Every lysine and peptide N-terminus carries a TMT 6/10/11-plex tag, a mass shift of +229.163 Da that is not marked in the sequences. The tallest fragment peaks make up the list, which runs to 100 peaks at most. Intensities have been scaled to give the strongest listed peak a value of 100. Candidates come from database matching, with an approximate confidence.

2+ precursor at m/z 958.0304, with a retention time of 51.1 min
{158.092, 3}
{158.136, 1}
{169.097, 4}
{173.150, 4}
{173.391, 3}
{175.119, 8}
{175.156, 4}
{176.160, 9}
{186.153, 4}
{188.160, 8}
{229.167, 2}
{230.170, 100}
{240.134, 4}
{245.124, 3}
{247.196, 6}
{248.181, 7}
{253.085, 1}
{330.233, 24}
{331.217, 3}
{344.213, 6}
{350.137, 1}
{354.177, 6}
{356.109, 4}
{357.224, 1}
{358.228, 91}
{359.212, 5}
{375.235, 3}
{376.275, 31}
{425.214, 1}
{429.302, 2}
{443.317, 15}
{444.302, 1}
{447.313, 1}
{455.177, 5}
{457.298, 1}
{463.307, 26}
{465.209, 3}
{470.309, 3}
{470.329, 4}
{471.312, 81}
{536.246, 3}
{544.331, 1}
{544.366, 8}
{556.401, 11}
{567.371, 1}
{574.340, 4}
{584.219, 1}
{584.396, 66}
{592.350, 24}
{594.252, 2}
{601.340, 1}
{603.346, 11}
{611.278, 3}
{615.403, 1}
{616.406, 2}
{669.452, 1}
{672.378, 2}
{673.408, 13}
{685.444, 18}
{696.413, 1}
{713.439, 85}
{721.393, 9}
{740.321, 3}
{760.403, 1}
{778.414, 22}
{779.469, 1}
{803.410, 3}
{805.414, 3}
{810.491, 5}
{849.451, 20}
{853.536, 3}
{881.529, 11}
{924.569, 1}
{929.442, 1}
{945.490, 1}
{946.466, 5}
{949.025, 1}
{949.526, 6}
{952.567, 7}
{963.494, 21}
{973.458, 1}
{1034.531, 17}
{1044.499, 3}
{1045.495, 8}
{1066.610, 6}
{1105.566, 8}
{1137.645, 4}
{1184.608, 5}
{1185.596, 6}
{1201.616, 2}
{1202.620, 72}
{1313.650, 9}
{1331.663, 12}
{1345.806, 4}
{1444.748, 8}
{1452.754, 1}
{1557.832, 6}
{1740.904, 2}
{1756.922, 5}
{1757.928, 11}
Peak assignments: y1 +K (376.275), y2 +S (463.307), y3 +E (592.350), y4 +E (721.393), y5 +G (778.414), y6 +A (849.451), y7 +N (963.494), y8 +A (1034.531), y9 +A (1105.566), y10 +P (1202.620), y11 +E (1331.663), y12 +L (1444.748), y13 +L (1557.832), b1 +Q (358.228), b2 +L (471.312), b3 +L (584.396), b4 +E (713.439), b5 +P (810.491), b6 +A (881.529), b7 +A (952.567), b8 +N (1066.610), b9 +A (1137.645), b12 +GEE (1452.754), y3-H2O (574.340), y5-H2O (760.403), y7-H2O (945.490), y7-NH3 (946.466), y10-H2O (1184.608), y10-NH3 (1185.596), y11-H2O (1313.650), b3-NH3 (567.371), b4-NH3 (696.413), a1 (330.233), a2 (443.317), a3 (556.401), a4 (685.444), a6 (853.536), a7 (924.569), p-H2O++ (949.025), p-NH3++ (949.526), PA internal (169.097), PAA internal (240.134), PAAN internal (354.177), PAANA internal (425.214), tag ion (230.170)
Proposed peptide: QLLEPAANAGEESK - 0.99
Modifications: only the fixed ones
Elemental formula: C77[13C]8H141N19[15N]2O28
Calculated monoisotopic mass: 1914.0464 Da
Mass error: -0.1 ppm
From protein: LD45607p (CG31879, Q7KTG0)
Species: Drosophila melanogaster
Residues the ladder does not order: none

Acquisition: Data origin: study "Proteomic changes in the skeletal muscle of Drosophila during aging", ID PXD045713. The sample analysed here came from Drosophila melanogaster. Sample conditions: run type: fraction series; strain: w1118; material: thorax (skeletal muscle), male; mixed conditions: age 1 week and 8 weeks; fraction: 14. Protease used: trypsin. Fragmentation by HCD; spectra measured on Orbitrap Fusion.